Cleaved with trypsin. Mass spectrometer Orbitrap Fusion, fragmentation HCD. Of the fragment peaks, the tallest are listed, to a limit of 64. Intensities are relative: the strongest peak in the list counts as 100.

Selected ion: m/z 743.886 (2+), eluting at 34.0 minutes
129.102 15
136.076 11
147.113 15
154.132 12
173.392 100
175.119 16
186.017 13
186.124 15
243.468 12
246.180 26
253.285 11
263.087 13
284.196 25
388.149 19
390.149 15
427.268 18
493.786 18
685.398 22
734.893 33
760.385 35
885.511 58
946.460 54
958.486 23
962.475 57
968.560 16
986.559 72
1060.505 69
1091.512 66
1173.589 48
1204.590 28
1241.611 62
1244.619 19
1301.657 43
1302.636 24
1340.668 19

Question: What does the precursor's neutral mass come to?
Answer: Taking the proton mass 1.00728 off the m/z and then multiplying by 2 gives 1485.757 Da.

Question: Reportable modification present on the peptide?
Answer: No, none to report.

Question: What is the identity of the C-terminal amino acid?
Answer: The residue is arginine (R).

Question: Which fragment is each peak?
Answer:
175.119	y1
186.124	b2
427.268	b5
734.893	precursor-H2O^2+
760.385	y6
946.460	y7
1060.505	y8
1173.589	y9
1244.619	y10
1301.657	y11

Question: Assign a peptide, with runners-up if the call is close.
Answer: GKGALNWLDDIER (very high, 99%)

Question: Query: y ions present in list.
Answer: y1, y6, y7, y8, y9, y10 and y11.

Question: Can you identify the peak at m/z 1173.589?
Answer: Peak at m/z 1173.589, assigned y9: the last 9 residues (LNWLDDIER), charge 1+.

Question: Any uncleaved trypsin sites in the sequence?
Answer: The chain stayed uncut after K2, which makes 1.